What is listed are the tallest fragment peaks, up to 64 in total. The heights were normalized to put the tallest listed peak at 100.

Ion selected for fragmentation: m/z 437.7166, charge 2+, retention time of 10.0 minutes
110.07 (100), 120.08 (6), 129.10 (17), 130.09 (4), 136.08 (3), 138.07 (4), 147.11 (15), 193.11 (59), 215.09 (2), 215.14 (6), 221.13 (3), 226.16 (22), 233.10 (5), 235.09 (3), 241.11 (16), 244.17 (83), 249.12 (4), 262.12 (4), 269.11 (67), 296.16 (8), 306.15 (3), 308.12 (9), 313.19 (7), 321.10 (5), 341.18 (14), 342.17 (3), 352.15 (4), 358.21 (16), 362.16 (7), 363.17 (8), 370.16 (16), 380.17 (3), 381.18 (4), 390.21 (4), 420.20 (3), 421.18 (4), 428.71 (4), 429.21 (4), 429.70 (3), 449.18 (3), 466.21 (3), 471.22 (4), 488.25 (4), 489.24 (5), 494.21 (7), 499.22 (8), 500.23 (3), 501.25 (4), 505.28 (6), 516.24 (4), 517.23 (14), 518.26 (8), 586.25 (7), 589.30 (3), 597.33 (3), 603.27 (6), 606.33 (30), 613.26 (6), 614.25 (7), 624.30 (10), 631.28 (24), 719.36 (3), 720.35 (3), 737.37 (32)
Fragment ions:
* 147.11 = y1 +K
* 244.17 = y2 +P
* 358.21 = y3 +N
* 505.28 = y4 +F
* 606.33 = y5 +T
* 737.37 = y6 +M
* 269.11 = b2 +HM
* 370.16 = b3 +T
* 517.23 = b4 +F
* 129.10 = y1-H2O
* 130.09 = y1-NH3
* 226.16 = y2-H2O
* 341.18 = y3-NH3
* 488.25 = y4-NH3
* 589.30 = y5-NH3
* 719.36 = y6-H2O
* 720.35 = y6-NH3
* 352.15 = b3-H2O
* 499.22 = b4-H2O
* 613.26 = b5-H2O
* 241.11 = a2
* 428.71 = prec-H2O^2
* 429.21 = prec-NH3^2
* 215.09 = internal-MT-H2O
* 221.13 = internal-TF-CO
* 233.10 = internal-MT
* 249.12 = internal-TF
* 262.12 = internal-FN
* 363.17 = internal-TFN
* 494.21 = internal-MTFN
* 110.07 = imm. H
* 120.08 = imm. F
Possible peptides: {"HMTFNPK": 0.99}
Modified residues: none
Calculated mass: 873.4167 Da
Intensity explained: 70%

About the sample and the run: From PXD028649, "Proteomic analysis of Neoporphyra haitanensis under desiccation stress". The sample is from Pyropia haitanensis. The sample: material: thalli; treatment: hydrated (control). Digest: trypsin. Data were collected with HCD fragmentation on Orbitrap Fusion Lumos.